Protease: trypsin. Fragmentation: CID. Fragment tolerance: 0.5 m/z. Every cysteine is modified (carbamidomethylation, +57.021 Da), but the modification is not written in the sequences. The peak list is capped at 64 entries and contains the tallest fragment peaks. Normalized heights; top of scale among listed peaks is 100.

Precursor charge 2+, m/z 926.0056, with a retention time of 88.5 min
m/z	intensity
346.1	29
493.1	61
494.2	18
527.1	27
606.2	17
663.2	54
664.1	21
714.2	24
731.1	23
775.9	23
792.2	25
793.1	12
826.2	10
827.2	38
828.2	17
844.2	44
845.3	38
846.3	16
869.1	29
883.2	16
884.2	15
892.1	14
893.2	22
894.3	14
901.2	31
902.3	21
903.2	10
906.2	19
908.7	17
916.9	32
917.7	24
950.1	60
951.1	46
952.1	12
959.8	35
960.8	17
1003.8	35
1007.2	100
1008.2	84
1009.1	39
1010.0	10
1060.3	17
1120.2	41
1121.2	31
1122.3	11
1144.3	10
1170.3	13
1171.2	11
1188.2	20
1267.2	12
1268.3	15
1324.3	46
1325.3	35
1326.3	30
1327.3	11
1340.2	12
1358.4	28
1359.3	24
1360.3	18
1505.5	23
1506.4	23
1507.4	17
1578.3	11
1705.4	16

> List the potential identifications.
SNVLLGFLGGTEGLFAQK, near certain

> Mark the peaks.
346.1  y3
493.1  y4
494.2  y4 13C
527.1  b5
606.2  y5
663.2  y6
664.1  y6 13C
714.2  b7-NH3
731.1  b7
775.9  y15²⁺
792.2  y7
793.1  y7 13C
826.2  b8-H2O
827.2  b8-NH3
828.2  b8-NH3 13C
844.2  b8
883.2  b9-H2O
893.2  y8
894.3  y8 13C
901.2  b9
902.3  b9 13C
916.9  parent-H2O²⁺
950.1  y9
951.1  y9 13C
1007.2  y10
1120.2  y11
1121.2  y11 13C
1170.3  b12-H2O
1171.2  b12-H2O 13C
1188.2  b12
1267.2  y12
1324.3  y13
1325.3  y13 13C
1358.4  b14
1359.3  b14 13C
1505.5  b15
1506.4  b15 13C

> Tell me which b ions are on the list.
b5, b7, b8, b9, b12, b14 and b15.

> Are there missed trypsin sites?
No site was missed.